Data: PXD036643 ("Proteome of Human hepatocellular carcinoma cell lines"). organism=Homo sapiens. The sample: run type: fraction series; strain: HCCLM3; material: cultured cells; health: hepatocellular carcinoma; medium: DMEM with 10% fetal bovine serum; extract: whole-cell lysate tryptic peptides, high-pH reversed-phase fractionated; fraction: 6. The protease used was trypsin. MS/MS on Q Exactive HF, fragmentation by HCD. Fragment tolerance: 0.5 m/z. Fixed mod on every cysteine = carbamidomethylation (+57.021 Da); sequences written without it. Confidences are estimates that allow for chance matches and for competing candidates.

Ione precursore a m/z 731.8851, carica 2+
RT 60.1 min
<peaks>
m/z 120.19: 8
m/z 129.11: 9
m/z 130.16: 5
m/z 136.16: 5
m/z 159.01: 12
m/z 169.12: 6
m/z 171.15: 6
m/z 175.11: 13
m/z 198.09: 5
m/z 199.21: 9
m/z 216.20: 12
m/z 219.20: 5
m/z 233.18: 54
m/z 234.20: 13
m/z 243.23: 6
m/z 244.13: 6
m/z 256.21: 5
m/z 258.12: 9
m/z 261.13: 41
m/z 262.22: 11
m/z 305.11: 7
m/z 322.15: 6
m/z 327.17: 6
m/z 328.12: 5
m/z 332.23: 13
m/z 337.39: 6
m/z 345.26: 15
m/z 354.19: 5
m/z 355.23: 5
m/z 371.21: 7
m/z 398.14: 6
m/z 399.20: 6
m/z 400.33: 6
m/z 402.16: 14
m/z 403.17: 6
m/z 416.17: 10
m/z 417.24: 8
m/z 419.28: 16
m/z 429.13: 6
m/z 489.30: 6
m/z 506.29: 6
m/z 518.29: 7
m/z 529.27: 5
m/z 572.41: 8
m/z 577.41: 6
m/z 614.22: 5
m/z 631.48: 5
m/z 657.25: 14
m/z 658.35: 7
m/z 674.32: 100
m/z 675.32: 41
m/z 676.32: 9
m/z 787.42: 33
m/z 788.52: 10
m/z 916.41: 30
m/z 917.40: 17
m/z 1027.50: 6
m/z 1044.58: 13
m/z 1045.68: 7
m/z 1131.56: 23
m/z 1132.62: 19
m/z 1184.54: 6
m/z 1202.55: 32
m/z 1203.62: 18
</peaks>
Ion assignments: [(175.11, "y1"), (322.15, "y2"), (506.29, "y4"), (577.41, "y5"), (674.32, "y6"), (787.42, "y7"), (916.41, "y8"), (1044.58, "y9"), (1131.56, "y10"), (1202.55, "y11"), (261.13, "b2"), (332.23, "b3"), (676.32, "b6"), (305.11, "y2-NH3"), (489.30, "y4-NH3"), (657.25, "y6-NH3"), (1184.54, "y11-H2O"), (243.23, "b2-H2O"), (529.27, "b5-H2O"), (233.18, "a2"), (402.16, "y3-NH3 or b4-NH3"), (419.28, "y3 or b4"), (120.19, "immonium F"), (675.32, "y6 M+1"), (788.52, "y7 M+1"), (917.40, "y8 M+1"), (1045.68, "y9 M+1"), (1132.62, "y10 M+1"), (1203.62, "y11 M+1")]
Interpretation: LFASQEIPASPFR
Certainty: near certain
Modifications: none; Matched intensity: 69%; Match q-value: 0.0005; Source protein: Filamin-B (FLNB, O75369); Location: 824-836